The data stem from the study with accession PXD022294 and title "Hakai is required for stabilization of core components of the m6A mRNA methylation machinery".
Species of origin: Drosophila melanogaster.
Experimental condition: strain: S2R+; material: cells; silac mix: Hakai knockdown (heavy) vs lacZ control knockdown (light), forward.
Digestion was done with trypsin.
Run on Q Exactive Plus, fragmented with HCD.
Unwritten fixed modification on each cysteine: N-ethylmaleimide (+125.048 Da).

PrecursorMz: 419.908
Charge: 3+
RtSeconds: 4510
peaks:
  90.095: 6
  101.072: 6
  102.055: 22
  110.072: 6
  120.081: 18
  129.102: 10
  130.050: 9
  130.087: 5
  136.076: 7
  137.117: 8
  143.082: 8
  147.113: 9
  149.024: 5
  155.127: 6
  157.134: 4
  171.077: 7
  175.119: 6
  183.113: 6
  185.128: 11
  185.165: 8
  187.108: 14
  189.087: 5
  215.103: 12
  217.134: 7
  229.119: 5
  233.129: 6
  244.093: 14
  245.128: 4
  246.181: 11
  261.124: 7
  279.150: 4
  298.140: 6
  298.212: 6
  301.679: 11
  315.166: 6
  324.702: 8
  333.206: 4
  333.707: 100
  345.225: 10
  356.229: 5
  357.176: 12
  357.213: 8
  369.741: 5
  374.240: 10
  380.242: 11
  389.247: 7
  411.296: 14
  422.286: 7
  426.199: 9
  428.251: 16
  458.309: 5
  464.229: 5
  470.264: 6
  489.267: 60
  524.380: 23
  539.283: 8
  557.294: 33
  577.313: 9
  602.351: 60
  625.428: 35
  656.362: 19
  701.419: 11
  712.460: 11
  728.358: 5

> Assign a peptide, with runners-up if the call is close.
DKALEVLDQVK - 99%

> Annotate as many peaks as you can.
y(5) 602.351; y(4) 489.267; b(5) 557.294; immonium E 102.055; b(6) 656.362; b(4) 428.251; int LDQ 357.176; y(6) 701.419; y(5) 2+ 301.679; y(2) 246.181; y(1)-H2O 129.102; y(3) 374.240; y(1) 147.113; b(5)-H2O 539.283; y(3)-NH3 357.213; b(3)-NH3 298.140; immonium Q 101.072; b(3) 315.166; y(3)-H2O 356.229; y(1)-NH3 130.087; b(5) 2+ 279.150

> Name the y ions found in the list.
y1, y2, y3, y4, y5 and y6.

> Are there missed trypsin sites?
missed=1; after K2.

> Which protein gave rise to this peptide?
Chaperonin containing TCP1 subunit 6 (CCT6, Q9VXQ5), residues 128 to 138.